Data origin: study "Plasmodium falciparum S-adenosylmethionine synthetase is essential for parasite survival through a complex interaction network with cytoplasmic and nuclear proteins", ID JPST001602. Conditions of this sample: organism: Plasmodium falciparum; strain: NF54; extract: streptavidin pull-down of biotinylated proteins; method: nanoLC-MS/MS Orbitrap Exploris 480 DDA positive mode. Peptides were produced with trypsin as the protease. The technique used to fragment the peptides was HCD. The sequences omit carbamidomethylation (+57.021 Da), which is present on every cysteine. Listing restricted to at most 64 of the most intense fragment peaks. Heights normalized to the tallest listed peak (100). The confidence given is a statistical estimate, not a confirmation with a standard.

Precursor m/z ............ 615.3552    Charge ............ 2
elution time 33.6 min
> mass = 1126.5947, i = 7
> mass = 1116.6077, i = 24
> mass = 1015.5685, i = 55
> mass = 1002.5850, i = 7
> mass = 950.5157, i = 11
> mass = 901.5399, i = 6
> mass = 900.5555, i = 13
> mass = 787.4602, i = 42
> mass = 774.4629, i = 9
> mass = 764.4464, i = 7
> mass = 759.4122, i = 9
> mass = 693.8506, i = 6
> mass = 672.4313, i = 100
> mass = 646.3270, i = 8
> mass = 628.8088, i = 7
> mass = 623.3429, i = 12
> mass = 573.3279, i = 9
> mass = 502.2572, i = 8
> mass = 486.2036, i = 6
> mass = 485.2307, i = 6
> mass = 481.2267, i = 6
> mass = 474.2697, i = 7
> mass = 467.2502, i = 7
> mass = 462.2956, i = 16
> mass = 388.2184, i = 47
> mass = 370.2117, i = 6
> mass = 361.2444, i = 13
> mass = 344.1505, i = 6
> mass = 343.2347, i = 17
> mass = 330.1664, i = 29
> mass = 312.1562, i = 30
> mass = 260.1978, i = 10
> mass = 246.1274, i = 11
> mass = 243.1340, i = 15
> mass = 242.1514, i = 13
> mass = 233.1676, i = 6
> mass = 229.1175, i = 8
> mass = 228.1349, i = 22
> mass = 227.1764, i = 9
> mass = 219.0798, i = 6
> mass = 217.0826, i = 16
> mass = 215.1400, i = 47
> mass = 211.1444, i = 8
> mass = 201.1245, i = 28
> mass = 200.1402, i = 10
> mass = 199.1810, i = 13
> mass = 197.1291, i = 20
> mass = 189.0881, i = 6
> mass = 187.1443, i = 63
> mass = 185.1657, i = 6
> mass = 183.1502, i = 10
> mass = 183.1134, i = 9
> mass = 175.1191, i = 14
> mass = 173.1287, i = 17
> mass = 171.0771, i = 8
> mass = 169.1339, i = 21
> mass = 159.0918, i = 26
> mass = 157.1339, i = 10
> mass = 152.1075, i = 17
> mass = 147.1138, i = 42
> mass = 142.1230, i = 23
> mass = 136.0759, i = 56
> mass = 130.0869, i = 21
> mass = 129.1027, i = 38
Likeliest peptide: LTDIDPLTTLK - very strong
Modifications: none
Calculated mass: 1228.6915 Da
Share of listed intensity explained: 56%
Observed mass: 1228.696 Da
Order not shown by the fragments: P6-L7
Ions assigned:
129.1027  y1-H2O
130.0869  y1-NH3
147.1138  y1
183.1502  PL-CO internal
187.1443  a2
189.0881  TD-CO internal
197.1291  b2-H2O
201.1245  DI-CO internal
211.1444  PL internal
215.1400  b2
217.0826  TD internal
229.1175  DI internal
260.1978  y2
312.1562  b3-H2O
330.1664  b3
343.2347  y3-H2O
361.2444  y3
462.2956  y4
672.4313  y6
787.4602  y7
900.5555  y8
1015.5685  y9
1116.6077  y10